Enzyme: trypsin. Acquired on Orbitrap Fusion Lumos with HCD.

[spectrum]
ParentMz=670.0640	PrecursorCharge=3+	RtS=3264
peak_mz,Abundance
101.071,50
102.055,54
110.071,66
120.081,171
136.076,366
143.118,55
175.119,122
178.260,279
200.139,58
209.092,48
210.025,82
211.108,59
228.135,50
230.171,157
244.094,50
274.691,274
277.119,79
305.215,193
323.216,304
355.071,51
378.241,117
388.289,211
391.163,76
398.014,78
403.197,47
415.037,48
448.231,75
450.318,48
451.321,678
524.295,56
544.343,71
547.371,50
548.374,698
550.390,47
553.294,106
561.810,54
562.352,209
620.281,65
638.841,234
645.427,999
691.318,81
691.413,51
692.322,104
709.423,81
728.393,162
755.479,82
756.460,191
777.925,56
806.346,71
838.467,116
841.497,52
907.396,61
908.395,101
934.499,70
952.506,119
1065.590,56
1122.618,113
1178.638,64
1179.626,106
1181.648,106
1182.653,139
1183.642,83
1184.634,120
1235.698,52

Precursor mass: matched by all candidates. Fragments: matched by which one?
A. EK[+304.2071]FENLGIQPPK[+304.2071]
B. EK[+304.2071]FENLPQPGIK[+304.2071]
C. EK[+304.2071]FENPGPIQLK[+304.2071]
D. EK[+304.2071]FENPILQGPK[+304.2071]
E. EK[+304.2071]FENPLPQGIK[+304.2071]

Option A, EK[+304.2071]FENLGIQPPK[+304.2071]. Matched b and y ions stand at 13 for A, 6 for B, 5 for C, 7 for D and 5 for E.

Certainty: 0.99
Assigned peaks:
645.427  y(3)
548.374  y(2)
451.321  y(1)
323.216  y(3) 2+
274.691  y(2) 2+
562.352  b(2)
305.215  cleaved tag
756.460  y(4)-NH3
120.081  immonium F
952.506  b(5)
838.467  b(4)
1122.618  b(7)
553.294  b(7)-NH3 2+
755.479  y(4)-H2O
709.423  b(3)
277.119  internal-FE
391.163  internal-FEN
544.343  b(2)-H2O
934.499  b(5)-H2O
200.139  internal-NL-CO
524.295  b(6)-H2O 2+
1065.590  b(6)
102.055  a(1)
561.810  b(7) 2+
1235.698  b(8)
691.413  b(3)-H2O
101.071  immonium Q
228.135  internal-NL
244.094  internal-EN